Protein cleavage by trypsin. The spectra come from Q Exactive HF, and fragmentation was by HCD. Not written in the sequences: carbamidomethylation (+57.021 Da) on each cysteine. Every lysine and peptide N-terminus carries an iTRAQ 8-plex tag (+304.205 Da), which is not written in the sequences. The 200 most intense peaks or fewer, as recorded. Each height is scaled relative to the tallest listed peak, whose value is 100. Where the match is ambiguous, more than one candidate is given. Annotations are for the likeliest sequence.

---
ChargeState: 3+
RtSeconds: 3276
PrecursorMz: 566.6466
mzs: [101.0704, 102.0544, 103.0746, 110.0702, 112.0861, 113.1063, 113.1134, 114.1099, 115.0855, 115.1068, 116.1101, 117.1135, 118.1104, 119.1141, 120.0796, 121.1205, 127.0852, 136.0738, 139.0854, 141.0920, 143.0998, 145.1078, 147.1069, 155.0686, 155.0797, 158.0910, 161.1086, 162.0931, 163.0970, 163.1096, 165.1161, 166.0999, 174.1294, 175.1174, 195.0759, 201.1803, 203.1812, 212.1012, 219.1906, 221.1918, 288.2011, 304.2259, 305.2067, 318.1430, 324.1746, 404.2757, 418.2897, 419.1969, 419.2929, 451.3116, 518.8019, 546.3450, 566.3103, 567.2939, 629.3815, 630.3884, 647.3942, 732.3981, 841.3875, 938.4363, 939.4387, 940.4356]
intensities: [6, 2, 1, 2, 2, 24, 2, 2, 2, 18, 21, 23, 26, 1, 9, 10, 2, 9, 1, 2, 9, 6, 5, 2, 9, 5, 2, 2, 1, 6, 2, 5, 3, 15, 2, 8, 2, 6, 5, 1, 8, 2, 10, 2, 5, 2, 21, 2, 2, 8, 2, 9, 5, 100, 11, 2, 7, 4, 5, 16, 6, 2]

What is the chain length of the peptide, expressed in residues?
It has 12 residues.

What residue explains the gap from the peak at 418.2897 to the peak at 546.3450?
The gap is 128.0553, which matches glutamine (Q), residue mass 128.0586.

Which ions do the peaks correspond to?
101.0704 Imm-Q, 112.0861 Imm-R-NH3, 113.1063 reporter, 113.1134 reporter, 114.1099 reporter, 115.1068 reporter, 116.1101 reporter, 117.1135 reporter, 118.1104 reporter, 119.1141 reporter, 121.1205 reporter, 127.0852 internal-PG-CO, 136.0738 Imm-Y, 155.0797 internal-PG, 158.0910 y1-NH3, 175.1174 y1, 305.2067 whole tag, 318.1430 internal-PGY, 418.2897 b1, 419.1969 y3-NH3, 419.2929 b1 M+1, 546.3450 b2, 629.3815 b3-H2O, 630.3884 b3-H2O M+1, 647.3942 b3, 841.3875 y7, 938.4363 y8, 939.4387 y8 M+1, 940.4356 y8 M+2

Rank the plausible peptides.
1. IQTIPGYANNFR (almost certain, 99%)

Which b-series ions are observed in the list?
b1, b2 and b3.